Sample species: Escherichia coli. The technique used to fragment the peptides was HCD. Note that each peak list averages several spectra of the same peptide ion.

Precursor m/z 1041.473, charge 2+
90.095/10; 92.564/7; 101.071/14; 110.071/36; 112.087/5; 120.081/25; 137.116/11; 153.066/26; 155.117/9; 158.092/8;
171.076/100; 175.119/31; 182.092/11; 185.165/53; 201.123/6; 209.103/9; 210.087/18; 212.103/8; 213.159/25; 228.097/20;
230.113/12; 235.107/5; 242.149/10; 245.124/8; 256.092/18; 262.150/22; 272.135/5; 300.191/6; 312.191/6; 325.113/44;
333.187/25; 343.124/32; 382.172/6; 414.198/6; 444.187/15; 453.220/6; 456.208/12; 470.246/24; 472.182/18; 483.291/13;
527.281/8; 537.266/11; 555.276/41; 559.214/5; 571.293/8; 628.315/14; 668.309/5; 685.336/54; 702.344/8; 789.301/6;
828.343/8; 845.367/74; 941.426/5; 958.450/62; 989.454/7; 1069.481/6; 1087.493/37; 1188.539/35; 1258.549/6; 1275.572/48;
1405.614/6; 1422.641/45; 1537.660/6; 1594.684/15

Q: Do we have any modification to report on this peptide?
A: Yes (carbamidomethylation on M4 and carbamidomethylation on C12).

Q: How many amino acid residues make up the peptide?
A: Length: 19 residues.

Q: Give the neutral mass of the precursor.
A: Multiplying (m/z − 1.00728) by 2 gives a neutral mass of 2080.931 Da.

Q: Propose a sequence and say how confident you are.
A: VLSM[Carbamidomethyl]GDFSTELC[Carbamidomethyl]GGTHASR (confidence 0.99)

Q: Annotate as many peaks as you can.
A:
845.367,y8
958.450,y9
685.336,y7
185.165,a2
1275.572,y12
1422.641,y13
1087.493,y10
110.071,imm H
1188.539,y11
175.119,y1
333.187,y3
120.081,imm F
213.159,b2
470.246,y4
262.150,y2
1594.684,y15
628.315,y6
209.103,internal HA
158.092,y1-17
828.343,y8-17
571.293,y5
245.124,y2-17
453.220,y4-17
1069.481,y10-18
201.123,internal LS
1258.549,y12-17
1405.614,y13-17
1537.660,y14
300.191,b3
112.087,imm R-17
668.309,y7-17
941.426,y9-17
235.107,internal FS

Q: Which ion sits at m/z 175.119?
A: At m/z 175.119 the ion is y1, which denotes the last residue (R), charge 1+.